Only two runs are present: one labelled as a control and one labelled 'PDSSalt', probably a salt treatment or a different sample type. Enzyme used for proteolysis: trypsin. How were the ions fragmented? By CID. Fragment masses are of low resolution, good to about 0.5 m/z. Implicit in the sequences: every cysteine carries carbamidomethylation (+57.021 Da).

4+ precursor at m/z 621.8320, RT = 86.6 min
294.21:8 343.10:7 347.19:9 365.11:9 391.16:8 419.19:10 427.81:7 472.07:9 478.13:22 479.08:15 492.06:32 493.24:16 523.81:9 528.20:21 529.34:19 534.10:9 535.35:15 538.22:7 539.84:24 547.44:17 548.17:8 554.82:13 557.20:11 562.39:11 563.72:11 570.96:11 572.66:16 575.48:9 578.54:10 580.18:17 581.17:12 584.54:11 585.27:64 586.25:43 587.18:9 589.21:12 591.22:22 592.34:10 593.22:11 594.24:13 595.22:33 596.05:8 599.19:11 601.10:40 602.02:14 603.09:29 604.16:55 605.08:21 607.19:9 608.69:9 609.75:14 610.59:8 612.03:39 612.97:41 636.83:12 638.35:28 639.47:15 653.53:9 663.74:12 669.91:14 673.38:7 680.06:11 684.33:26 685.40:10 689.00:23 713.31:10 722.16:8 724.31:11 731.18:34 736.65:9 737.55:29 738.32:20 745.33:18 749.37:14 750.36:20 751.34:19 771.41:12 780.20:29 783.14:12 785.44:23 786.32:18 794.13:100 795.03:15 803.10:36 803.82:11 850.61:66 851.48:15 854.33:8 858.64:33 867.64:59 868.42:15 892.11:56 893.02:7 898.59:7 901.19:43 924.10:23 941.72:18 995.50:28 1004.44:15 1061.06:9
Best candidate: HNIICIEDLVHEILTVGPHFK
ID confidence: very high
Also possible: nothing close
Mods: only the fixed ones
Chemical formula: C113H178N30O31S
Mass error: -0.2 ppm
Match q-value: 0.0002
Order not shown by the fragments: H1-I3, P18-H19, F20-K21
Assignments: 294.21 [y2 +FK], 528.20 [y4 +PH], 585.27 [y5 +G], 684.33 [y6 +V], 343.10 [y6^2], 785.44 [y7 +T], 898.59 [y8 +L], 570.96 [y10^2 +EI], 689.00 [y12^2 +VH], 803.10 [y14^2 +DL], 867.64 [y15^2 +E], 924.10 [y16^2 +I], 365.11 [b3 +HNI], 478.13 [b4 +I], 638.35 [b5 +C], 995.50 [b8 +IED], 604.16 [b10^2 +LV], 737.55 [b12^2 +HE], 492.06 [b12^3], 794.13 [b13^2 +I], 850.61 [b14^2 +L], 901.19 [b15^2 +T], 601.10 [b15^3], 731.18 [b19^3], 347.19 [b3-H2O], 892.11 [b15-H2O^2], 685.40 [y6 isotope]